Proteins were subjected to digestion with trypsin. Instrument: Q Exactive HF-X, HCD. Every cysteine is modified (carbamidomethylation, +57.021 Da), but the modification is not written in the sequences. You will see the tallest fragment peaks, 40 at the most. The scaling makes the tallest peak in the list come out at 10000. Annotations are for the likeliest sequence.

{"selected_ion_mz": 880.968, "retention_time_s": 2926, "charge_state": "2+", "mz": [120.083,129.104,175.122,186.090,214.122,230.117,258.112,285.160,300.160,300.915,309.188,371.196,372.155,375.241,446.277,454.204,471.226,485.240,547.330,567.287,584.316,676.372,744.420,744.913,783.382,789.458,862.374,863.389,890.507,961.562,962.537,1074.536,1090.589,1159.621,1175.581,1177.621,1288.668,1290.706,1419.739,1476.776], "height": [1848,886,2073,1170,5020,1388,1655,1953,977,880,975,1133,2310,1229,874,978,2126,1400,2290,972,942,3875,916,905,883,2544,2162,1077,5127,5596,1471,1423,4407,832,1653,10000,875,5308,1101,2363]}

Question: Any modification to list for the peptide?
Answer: None.

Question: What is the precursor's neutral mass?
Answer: Using (m/z − 1.00728) × 2, the mass is 1759.921 Da.

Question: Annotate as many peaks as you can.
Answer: y1 +R (175.12); y3 +TV (375.24); y4 +A (446.28); y5 +T (547.33); y6 +E (676.37); y7 +I (789.46); y8 +T (890.51); y10 +EA (1090.59); y11 +S (1177.62); y12 +L (1290.71); y14 +GE (1476.78); b2 +VN (214.12); b3 +A (285.16); b5 +GE (471.23); b6 +L (584.32); y11-H2O (1159.62); b5-NH3 (454.20); b6-NH3 (567.29); int NA (186.09); int AGE (258.11); int GEL (300.16); int AGEL (371.20); int NAGE (372.16)

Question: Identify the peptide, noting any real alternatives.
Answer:
- VNAGELSEATIETATVR, confident
Probable co-eluting peptide: TAGIELTIVSNNNEER (2+), giving b3 (230.12); y7 (862.37); y9 (1074.54); y10 (1175.58); y11 (1288.67)